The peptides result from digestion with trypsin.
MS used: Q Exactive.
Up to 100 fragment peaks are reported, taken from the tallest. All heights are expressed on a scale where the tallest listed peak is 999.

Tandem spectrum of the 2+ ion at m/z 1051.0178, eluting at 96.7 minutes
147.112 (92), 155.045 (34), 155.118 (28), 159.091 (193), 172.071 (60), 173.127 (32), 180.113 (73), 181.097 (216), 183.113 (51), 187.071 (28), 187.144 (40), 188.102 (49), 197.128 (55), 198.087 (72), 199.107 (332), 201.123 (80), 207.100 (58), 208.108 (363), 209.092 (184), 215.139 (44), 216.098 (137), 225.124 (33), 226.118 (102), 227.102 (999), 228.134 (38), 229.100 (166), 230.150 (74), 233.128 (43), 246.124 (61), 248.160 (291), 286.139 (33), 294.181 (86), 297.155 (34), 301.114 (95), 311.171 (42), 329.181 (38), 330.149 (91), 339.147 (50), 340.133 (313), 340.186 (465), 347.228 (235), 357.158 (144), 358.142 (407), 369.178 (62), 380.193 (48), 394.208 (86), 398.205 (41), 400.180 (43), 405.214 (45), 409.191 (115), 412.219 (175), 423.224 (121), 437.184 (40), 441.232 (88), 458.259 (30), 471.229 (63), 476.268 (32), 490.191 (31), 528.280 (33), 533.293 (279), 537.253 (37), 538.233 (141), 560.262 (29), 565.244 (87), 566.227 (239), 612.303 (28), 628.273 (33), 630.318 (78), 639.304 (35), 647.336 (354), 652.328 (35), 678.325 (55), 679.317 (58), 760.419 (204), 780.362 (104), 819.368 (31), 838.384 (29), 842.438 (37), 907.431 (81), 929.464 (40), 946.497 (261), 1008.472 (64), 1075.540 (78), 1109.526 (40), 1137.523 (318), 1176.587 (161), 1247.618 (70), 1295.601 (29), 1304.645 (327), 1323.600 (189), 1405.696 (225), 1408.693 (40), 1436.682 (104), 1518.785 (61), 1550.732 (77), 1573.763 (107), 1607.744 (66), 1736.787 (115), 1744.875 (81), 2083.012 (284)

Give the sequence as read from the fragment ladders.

The precursor at m/z 1051.0178, charge 2+, has a neutral mass of 2100.021 Da.

y series, C-terminal residue first, counted from water plus a proton (19.018):
y1 147.112: +128.094 = K
y2 248.160: +101.048 = T
y3 347.228: +99.068 = V
y4 476.268: +129.040 = E
y5 533.293: +57.025 = G
y6 647.336: +114.043 = N
y7 760.419: +113.083 = L/I
y8 946.497: +186.078 = W
y9 1075.540: +129.043 = E
y10 1176.587: +101.047 = T
y11 1247.618: +71.031 = A
y12 1304.645: +57.027 = G
y13 1405.696: +101.051 = T
y14 1518.785: +113.089 = L/I
y16 1744.875: +226.090 = a mass that would fit E + P
From the last y ion to the whole peptide (MH+): 356.15 = residues not identified by this step

b series, N-terminal end first, starting from the mass of a proton (1.007):
b2 226.118: +225.111 = a mass that would fit P + Q
b3 357.158: +131.040 = M

Result: [225.111 Da]M[226.090 Da]LTGATEWLNGEVTK, incomplete where a mass is shown. Read L as L or I.

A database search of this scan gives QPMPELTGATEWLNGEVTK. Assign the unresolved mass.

225.111 = QP (calculated 225.111)
226.090 = PE (calculated 226.095)
Whole peptide: calculated 2100.020 Da, measured 2100.021.

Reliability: 99%
Peak labels: 147.112: y_1; 159.091: imm W; 172.071: NG internal; 173.127: VT-CO internal; 183.113: VT-H2O internal; 187.071: GE internal; 187.144: LT-CO internal; 197.128: LT-H2O internal; 199.107: PE-CO internal; 201.123: VT internal; 208.108: b_2-H2O; 209.092: b_2-NH3; 215.139: LT internal; 226.118: b_2; 227.102: PE internal; 228.134: LN internal; 229.100: PM internal; 230.150: y_2-H2O; 248.160: y_2; 286.139: GEV internal; 301.114: NGE internal; 339.147: b_3-H2O; 340.133: b_3-NH3; 340.186: PEL internal; 347.228: y_3; 357.158: b_3; 358.142: MPE internal; 400.180: NGEV internal; 437.184: b_4-NH3; 441.232: PELT internal; 458.259: y_4-H2O; 471.229: MPEL internal; 476.268: y_4; 533.293: y_5; 565.244: b_5-H2O; 566.227: b_5-NH3; 647.336: y_6; 678.325: b_6-H2O; 679.317: b_6-NH3; 760.419: y_7; 780.362: b_7-NH3; 907.431: b_9-H2O; 929.464: y_8-NH3; 946.497: y_8; 1008.472: b_10-H2O; 1075.540: y_9; 1137.523: b_11-H2O; 1176.587: y_10; 1247.618: y_11; 1304.645: y_12; 1323.600: b_12-H2O; 1405.696: y_13; 1436.682: b_13-H2O; 1518.785: y_14; 1550.732: b_14-H2O; 1607.744: b_15-H2O; 1736.787: b_16-H2O; 1744.875: y_16